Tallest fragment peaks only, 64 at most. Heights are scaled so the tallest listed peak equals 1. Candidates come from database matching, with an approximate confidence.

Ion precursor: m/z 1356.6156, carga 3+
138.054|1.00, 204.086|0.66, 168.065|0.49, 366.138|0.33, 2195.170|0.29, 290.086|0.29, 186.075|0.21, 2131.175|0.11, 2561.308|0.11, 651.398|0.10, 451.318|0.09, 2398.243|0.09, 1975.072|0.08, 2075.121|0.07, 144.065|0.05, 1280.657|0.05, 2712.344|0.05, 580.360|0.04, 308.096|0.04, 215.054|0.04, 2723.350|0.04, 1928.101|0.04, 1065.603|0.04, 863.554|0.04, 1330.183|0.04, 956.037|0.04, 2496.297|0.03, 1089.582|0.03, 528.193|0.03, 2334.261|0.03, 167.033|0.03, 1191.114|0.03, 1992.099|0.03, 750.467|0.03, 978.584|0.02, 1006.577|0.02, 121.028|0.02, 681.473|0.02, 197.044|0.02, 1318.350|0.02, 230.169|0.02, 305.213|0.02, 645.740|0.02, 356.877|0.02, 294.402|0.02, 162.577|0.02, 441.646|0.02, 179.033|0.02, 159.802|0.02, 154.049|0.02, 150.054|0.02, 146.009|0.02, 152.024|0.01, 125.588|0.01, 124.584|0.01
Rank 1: [TMTpro]-N[Glycan:HexNAc4Hex4NeuGc2]M[Oxidation]TLFSDLVAEK[TMTpro] at M+1
Confidence in the match: 90%
Mods: a TMTpro tag on the N-terminus, an N-glycan of composition HexNAc4Hex4NeuGc2 on N1, oxidation on M2 and a TMTpro tag on K12
Formula: C154[13C]14H274N22[15N]4O85S
Calculated monoisotopic mass: 4065.7989 Da
Cleavages seen: 7 of 11
Measured neutral mass: 4066.825 Da (M+1 peak)
Residues whose order the peaks leave open: N1-F5
Peak annotations: 451.318 is y1, 580.360 is y2, 651.398 is y3, 750.467 is y4, 863.554 is y5, 978.584 is y6, 1065.603 is y7, 138.054 is HexNAc fragment oxonium, 144.065 is HexNAc fragment oxonium, 168.065 is HexNAc-2H2O oxonium, 186.075 is HexNAc-H2O oxonium, 204.086 is HexNAc oxonium, 290.086 is NeuGc-H2O oxonium, 308.096 is NeuGc oxonium, 366.138 is HexHexNAc oxonium, 528.193 is Hex2HexNAc oxonium, 1280.657 is Y3 2+, 1992.099 is Y0, 2195.170 is Y1, 2398.243 is Y2, 305.213 is tag ion

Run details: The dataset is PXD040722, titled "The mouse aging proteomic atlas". Origin (species): Mus musculus. Sample details: strain: C57BL/6J; genotype: wild type; mixed in run: ages 6, 15, 24 and 30 months. Cleaved with trypsin. Spectra from Orbitrap Fusion Lumos.